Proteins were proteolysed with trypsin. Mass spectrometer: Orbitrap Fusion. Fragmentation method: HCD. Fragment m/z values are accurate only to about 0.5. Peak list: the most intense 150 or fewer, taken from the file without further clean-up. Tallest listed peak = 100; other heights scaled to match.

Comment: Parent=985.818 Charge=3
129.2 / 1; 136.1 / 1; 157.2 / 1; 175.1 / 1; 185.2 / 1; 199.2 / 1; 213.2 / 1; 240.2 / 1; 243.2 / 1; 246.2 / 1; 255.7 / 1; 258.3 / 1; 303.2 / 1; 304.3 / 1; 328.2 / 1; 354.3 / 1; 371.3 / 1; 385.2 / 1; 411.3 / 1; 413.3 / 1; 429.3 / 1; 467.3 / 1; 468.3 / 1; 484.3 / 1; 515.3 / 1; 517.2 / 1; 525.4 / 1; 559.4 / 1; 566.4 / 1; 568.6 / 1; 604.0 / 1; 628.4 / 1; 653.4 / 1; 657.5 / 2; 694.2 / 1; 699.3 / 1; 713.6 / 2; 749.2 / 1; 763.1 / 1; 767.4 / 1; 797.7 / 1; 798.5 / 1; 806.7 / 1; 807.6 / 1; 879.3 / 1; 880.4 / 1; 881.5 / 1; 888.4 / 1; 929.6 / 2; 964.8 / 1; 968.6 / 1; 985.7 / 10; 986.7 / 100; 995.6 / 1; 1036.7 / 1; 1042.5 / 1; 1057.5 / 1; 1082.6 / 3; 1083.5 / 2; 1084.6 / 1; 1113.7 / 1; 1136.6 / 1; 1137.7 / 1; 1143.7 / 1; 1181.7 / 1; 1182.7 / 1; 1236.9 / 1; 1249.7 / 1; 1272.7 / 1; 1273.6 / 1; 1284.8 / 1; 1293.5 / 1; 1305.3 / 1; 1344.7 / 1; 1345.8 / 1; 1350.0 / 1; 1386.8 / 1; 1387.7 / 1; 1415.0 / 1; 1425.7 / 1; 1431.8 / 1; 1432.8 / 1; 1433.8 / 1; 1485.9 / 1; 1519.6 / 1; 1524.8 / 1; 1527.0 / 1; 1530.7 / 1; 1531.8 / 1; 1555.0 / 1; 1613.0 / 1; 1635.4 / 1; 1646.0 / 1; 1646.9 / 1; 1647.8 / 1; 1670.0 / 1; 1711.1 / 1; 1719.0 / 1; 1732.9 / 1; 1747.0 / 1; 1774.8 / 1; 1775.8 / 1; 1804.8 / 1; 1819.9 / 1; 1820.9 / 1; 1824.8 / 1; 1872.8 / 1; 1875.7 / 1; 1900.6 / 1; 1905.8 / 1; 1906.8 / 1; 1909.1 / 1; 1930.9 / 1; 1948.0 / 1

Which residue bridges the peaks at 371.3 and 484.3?
The gap amounts to 113.0; the matching residue is leucine or isoleucine (L/I) at residue mass 113.1.

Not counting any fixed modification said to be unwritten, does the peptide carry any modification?
No, nothing to report.

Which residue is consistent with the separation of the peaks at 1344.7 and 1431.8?
The peaks are 87.1 apart, matching serine (S) with residue mass 87.0.

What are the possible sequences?
KEILSNLHNSSSDVSYVSDINSVYER
Assignment confidence: secure, 99%

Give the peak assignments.
y1	175.1
y3	467.3
y4	566.4
y5	653.4
y6	767.4
y7	880.4
y8	995.6
y9	1082.6
y10	1181.7
y11	1344.7
y12	1431.8
y13	1530.7
y15	1732.9
y16	1819.9
y17	1906.8
y22++	1236.9
y23++	1293.5
y24++	1350.0
b2	258.3
b3	371.3
b4	484.3
b9++	525.4
b13	1425.7
b13++	713.6
b14	1524.8
b14++	763.1
b15++	806.7
b16	1774.8
b16++	888.4
y1-H2O	157.2
b2-H2O	240.2
b3-NH3	354.3
a6	657.5
imm Y	136.1
y7 13C	881.5
y9 13C	1083.5
y10 13C	1182.7
y11 13C	1345.8
y12 13C	1432.8
y13 13C	1531.8
b16 13C	1775.8
y16 13C	1820.9

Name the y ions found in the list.
y1, y3, y4, y5, y6, y7, y8, y9, y10, y11, y12, y13, y15, y16, y17, y22, y23 and y24.

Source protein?
Inhibitor of Bruton tyrosine kinase (IBTK, Q9P2D0), residues 475 to 500.